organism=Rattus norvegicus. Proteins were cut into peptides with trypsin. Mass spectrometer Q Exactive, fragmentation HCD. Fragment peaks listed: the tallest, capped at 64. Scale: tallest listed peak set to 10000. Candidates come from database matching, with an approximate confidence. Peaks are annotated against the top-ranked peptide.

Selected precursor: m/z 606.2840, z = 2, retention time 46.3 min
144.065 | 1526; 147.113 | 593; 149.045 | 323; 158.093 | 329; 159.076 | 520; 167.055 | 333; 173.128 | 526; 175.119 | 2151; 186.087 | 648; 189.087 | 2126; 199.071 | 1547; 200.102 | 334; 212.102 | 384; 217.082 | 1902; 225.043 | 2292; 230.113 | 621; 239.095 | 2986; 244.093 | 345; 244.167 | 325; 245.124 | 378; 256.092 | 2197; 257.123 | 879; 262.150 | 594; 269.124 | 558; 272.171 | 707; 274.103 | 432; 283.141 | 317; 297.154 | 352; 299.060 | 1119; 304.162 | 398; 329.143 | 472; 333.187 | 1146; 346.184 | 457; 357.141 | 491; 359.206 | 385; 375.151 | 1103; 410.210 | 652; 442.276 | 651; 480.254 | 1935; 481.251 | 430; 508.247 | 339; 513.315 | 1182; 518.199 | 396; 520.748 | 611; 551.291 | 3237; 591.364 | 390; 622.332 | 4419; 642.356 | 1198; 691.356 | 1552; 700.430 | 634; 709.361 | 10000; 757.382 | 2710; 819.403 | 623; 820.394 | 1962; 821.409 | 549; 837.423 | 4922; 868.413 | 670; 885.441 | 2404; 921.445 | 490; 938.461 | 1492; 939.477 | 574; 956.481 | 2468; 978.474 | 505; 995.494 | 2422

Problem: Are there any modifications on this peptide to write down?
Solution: Nope.

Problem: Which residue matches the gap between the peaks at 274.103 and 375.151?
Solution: The separation is 101.048, consistent with threonine (T) at residue mass 101.048.

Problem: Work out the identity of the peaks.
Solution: 175.119: y1, 262.150: y2, 333.187: y3, 480.254: y4, 551.291: y5, 622.332: y6, 709.361: y7, 837.423: y8, 938.461: y9, 995.494: y10, 217.082: b2, 274.103: b3, 375.151: b4, 158.093: y1-NH3, 245.124: y2-NH3, 691.356: y7-H2O, 819.403: y8-H2O, 820.394: y8-NH3, 410.210: y8-H2O++, 921.445: y9-NH3, 199.071: b2-H2O, 256.092: b3-H2O, 357.141: b4-H2O, 189.087: a2, 159.076: int. TG, 212.102: int. TQ-H2O, 230.113: int. TQ

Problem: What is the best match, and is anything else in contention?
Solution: DTGTQSAAFASR, almost certain

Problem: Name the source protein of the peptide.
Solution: Kinesin-like protein KIFC1 (Kifc1, Q5XI63), residues 8 to 19.

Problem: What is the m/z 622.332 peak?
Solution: Assignment for m/z 622.332: y6, i.e. the last 6 residues (AAFASR), charge 1+.